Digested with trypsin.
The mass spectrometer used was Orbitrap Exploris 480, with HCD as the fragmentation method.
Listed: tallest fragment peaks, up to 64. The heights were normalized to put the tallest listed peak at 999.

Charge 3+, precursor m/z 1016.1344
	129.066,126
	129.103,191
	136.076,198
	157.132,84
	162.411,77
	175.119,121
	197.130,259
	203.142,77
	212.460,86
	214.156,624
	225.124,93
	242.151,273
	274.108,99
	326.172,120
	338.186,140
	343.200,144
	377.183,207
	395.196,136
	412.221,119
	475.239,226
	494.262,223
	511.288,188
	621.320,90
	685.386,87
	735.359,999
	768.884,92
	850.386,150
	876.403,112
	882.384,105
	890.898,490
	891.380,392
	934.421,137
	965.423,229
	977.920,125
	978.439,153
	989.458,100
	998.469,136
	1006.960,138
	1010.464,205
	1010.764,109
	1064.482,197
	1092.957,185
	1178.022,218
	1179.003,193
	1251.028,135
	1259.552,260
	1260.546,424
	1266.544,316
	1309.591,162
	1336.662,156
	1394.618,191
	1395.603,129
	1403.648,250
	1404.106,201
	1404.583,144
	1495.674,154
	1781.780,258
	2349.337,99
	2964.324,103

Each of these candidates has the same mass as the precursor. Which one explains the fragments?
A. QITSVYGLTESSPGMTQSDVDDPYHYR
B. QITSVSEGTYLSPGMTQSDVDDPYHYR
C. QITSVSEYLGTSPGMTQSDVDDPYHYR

A, peptide QITSVYGLTESSPGMTQSDVDDPYHYR.

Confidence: 0.99
Fragment assignments:
136.08  Imm-Y
175.12  y1
214.16  a2
225.12  b2-NH3
242.15  b2
326.17  b3-NH3
338.19  y2
343.20  b3
412.22  b4-H2O
475.24  y3
511.29  b5-H2O
735.36  y5
850.39  y6
882.38  y15-NH3²⁺
890.90  y15²⁺
934.42  y16²⁺
965.42  y7
977.92  y17²⁺
1010.46  precursor-NH3³⁺
1064.48  y8
1092.96  y19²⁺
1178.02  y21²⁺
1251.03  y22-NH3²⁺
1259.55  y22²⁺
1266.54  y10
1394.62  y11
1403.65  b14-NH3
1495.67  y12